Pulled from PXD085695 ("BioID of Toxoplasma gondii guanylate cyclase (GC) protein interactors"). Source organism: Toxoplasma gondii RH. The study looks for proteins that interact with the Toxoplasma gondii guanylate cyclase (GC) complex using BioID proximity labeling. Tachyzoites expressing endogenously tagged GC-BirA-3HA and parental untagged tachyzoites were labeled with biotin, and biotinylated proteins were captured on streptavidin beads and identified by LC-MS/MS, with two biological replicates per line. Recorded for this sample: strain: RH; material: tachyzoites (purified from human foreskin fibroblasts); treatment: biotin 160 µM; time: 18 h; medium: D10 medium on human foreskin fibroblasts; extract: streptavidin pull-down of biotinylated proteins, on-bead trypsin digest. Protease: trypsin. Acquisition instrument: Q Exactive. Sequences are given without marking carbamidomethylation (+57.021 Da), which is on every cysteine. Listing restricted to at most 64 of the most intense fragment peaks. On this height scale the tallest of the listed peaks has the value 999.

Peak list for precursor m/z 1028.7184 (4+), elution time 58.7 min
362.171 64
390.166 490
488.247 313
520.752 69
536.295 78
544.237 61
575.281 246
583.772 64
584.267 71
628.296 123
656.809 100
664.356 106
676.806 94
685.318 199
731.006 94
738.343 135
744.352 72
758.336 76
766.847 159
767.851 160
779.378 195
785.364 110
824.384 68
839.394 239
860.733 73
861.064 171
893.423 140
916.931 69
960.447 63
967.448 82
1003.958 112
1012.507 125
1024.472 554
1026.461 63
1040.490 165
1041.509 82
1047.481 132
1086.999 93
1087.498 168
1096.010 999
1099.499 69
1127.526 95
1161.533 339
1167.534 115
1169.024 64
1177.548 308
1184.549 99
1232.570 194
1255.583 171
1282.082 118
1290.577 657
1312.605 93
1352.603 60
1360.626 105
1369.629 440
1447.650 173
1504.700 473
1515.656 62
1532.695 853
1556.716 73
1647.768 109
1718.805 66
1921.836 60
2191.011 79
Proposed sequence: NRPPAQDNFSGAGGYPEYPSSSNALSSQAHGQTYSPTDR, 99%
Precursor mass error: +2.8 ppm | Cleavages seen: 30 of 38 | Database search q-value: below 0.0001 | Protein: RNA helicase (BN1205_067220, B9PMM2) | Position in protein: 38-76 | Species: Toxoplasma gondii
Annotation:
362.171 64 n/a
390.166 490 int. YPE
488.247 313 y4
520.752 69 b9++
536.295 78 b5
544.237 61 int. PSSSNA
575.281 246 y5
583.772 64 b11-H2O++
584.267 71 b11-NH3++
628.296 123 b12++
656.809 100 b13++
664.356 106 b6
676.806 94 b14-NH3++
685.318 199 b14++
731.006 94 y21+++
738.343 135 y6
744.352 72 n/a
758.336 76 b15-NH3++
766.847 159 b15++
767.851 160 y14++
779.378 195 b7
785.364 110 y22+++
824.384 68 y15++
839.394 239 y7
860.733 73 y24+++
861.064 171 y24+++ iso1
893.423 140 b8
916.931 69 y17++
960.447 63 y18++
967.448 82 y8
1003.958 112 y19++
1012.507 125 n/a
1024.472 554 y9
1026.461 63 n/a
1040.490 165 b9
1041.509 82 n/a
1047.481 132 y20++
1086.999 93 y21-H2O++
1087.498 168 y21-NH3++
1096.010 999 y21++
1099.499 69 n/a
1127.526 95 b10
1161.533 339 y10
1167.534 115 b11-NH3
1169.024 64 y22-NH3++
1177.548 308 y22++
1184.549 99 b11
1232.570 194 y11
1255.583 171 b12
1282.082 118 y24-NH3++
1290.577 657 y24++
1312.605 93 b13
1352.603 60 b14-NH3
1360.626 105 y12
1369.629 440 b14
1447.650 173 y13
1504.700 473 a15
1515.656 62 b15-NH3
1532.695 853 b15
1556.716 73 n/a
1647.768 109 y15
1718.805 66 y16
1921.836 60 b18
2191.011 79 y21